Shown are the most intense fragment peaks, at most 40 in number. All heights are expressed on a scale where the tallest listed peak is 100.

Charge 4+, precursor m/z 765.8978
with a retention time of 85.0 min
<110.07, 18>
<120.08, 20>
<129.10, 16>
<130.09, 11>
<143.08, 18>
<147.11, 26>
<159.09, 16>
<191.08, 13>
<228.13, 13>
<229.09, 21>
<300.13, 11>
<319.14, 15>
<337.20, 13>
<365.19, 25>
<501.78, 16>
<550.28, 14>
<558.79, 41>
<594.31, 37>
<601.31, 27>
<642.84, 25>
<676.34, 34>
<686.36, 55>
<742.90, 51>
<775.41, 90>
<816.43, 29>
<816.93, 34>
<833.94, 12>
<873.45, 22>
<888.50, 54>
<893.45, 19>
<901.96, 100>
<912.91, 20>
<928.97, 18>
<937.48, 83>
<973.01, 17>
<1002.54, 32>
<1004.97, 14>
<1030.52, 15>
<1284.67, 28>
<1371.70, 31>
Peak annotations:
147.11 y1
601.31 y5
1284.67 y11
642.84 y11^2+
1371.70 y12
686.36 y12^2+
742.90 y13^2+
816.43 y14^2+
873.45 y15^2+
901.96 y16^2+
973.01 y18^2+
228.13 b3
365.19 b4
676.34 b7
775.41 b8
888.50 b9
1002.54 b10
501.78 b10^2+
558.79 b11^2+
594.31 b12^2+
937.48 b19^2+
129.10 y1-18
130.09 y1-17
893.45 y16-17^2+
550.28 b11-17^2+
928.97 b19-17^2+
337.20 a4
143.08 int AA
229.09 int NN
300.13 int NNA
319.14 int GNF
110.07 imm(H)
120.08 imm(F)
159.09 imm(W)
816.93 y14^2+ 13C
Proposed peptide: VAGHPDVVINNAAGNFISPSERLTPNGWK
Reliability: 99%
Not ruled out: none found
Monoisotopic mass: 3059.5577 Da
Intensity explained: 94%
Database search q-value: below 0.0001
Order not shown by the fragments: V1-G3, P5-V7, S20-T24, P25-W28

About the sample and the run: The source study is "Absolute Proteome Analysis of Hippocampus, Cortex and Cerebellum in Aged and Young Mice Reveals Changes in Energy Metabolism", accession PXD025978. This sample is of Mus musculus origin. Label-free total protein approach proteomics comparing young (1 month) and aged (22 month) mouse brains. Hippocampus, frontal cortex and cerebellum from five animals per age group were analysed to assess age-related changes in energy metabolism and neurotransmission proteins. Sample conditions: strain: C57BL/10J; extract: SDS lysate, MED FASP LysC and trypsin digest. Digestion: trypsin. The measurements used Q Exactive HF as the mass spectrometer and HCD for fragmentation.